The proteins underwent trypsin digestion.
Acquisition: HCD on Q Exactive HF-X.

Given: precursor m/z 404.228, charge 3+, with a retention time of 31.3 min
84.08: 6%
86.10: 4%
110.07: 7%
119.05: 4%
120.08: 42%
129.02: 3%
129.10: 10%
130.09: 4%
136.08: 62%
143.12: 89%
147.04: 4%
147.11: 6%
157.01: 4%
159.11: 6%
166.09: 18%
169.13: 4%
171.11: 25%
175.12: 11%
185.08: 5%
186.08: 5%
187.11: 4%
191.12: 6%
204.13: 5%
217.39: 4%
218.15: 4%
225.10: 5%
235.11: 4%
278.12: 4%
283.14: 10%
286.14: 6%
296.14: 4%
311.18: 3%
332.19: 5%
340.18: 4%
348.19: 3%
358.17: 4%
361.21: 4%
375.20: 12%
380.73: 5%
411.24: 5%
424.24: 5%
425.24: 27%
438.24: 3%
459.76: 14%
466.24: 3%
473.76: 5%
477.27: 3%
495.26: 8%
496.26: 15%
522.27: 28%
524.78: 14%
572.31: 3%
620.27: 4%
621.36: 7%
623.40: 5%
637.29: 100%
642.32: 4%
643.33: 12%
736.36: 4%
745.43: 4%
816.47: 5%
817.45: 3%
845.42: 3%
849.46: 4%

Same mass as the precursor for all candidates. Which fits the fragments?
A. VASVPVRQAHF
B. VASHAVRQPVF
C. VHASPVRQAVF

Answer: B
Matched b and y fragment ions: 3 for A, 10 for B and 4 for C.

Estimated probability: 0.99
Ion assignments:
110.07 → imm(H)
120.08 → imm(F)
143.12 → a2
166.09 → y1
171.11 → b2
296.14 → internal ASH
361.21 → b7^2
425.24 → b8^2
438.24 → a5
466.24 → b5
473.76 → b9^2
477.27 → y8^2
745.43 → y6
816.47 → y7
849.46 → b8